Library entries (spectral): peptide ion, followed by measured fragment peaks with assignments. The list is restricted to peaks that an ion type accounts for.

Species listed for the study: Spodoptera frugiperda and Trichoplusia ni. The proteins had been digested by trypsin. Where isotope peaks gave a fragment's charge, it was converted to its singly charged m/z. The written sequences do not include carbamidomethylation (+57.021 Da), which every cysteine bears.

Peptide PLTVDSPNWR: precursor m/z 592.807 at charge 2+
(158.0926 6.93) = y1-NH3
(173.1288 10.65) = int(TV-CO)
(175.1192 34.81) = y1
(183.1495 100.00) = a2
(197.1290 4.98) = int(LT-H2O)
(201.1235 6.03) = int(TV)
(211.1443 38.48) = b2
(212.1031 6.11) = int(PN)
(215.1390 8.82) = int(LT)
(294.1825 15.98) = b3-H2O
(312.1917 18.18) = b3
(555.2691 8.95) = y4-NH3
(572.2956 14.07) = y4
(642.3003 4.86) = y5-NH3
(659.3265 88.09) = y5
(774.3530 34.35) = y6
(873.4220 21.17) = y7
(974.4691 63.87) = y8
(1069.5458 3.99) = y9-H2O
(1087.5530 17.37) = y9
Estimated probability: 99%

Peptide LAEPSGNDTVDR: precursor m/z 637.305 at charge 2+
(127.0505 3.28) = int(SG-H2O)
(145.0607 2.11) = int(SG)
(157.0977 5.54) = int(PS-CO)
(157.1337 35.79) = a2
(158.0918 2.07) = y1-NH3
(173.0921 2.22) = int(AE-CO)
(175.1192 31.91) = y1
(185.0924 6.54) = int(PS)
(185.1286 50.93) = b2
(201.0871 6.45) = int(AE)
(209.0917 6.05) = int(EP-H2O)
(227.1026 2.19) = int(EP)
(259.1042 2.14) = int(SGN)
(290.1459 6.34) = y2
(314.1710 5.23) = b3
(389.2150 5.17) = y3
(471.1833 2.49) = int(PSGND)
(490.2626 18.49) = y4
(605.2902 9.88) = y5
(719.3312 5.52) = y6
(759.3272 2.32) = y7-NH3
(776.3552 21.85) = y7
(846.3596 5.35) = y8-NH3
(863.3843 32.37) = y8
(942.4202 6.98) = y9-H2O
(960.4382 100.00) = y9
(1071.4688 4.61) = y10-H2O
(1089.4817 4.68) = y10
(1160.5214 4.00) = y11
Estimated probability: 99%

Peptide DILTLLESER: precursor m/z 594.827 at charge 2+
(158.0922 3.83) = y1-NH3
(175.1191 23.77) = y1
(187.1442 11.21) = int(LT-CO)
(197.1284 9.93) = int(LT-H2O)
(199.1803 4.24) = int(IL-CO)
(201.1234 100.00) = a2
(215.1392 14.50) = int(LT)
(225.1230 2.82) = int(LE-H2O)
(227.1750 4.02) = int(IL)
(229.1183 43.85) = b2
(243.1337 3.77) = int(LE)
(304.1625 2.51) = y2
(310.2128 5.59) = int(ILT-H2O)
(328.2224 3.06) = int(ILT)
(342.2026 8.58) = b3
(374.1687 4.40) = y3-NH3
(391.1938 16.67) = y3
(425.2395 14.14) = b4-H2O
(443.2488 6.45) = b4
(502.2255 2.77) = y4-H2O
(520.2362 17.44) = y4
(633.3195 41.92) = y5
(746.4044 31.64) = y6
(829.4362 2.58) = y7-H2O
(847.4526 62.06) = y7
(942.5250 6.07) = y8-H2O
(960.5362 41.06) = y8
Estimated probability: 99%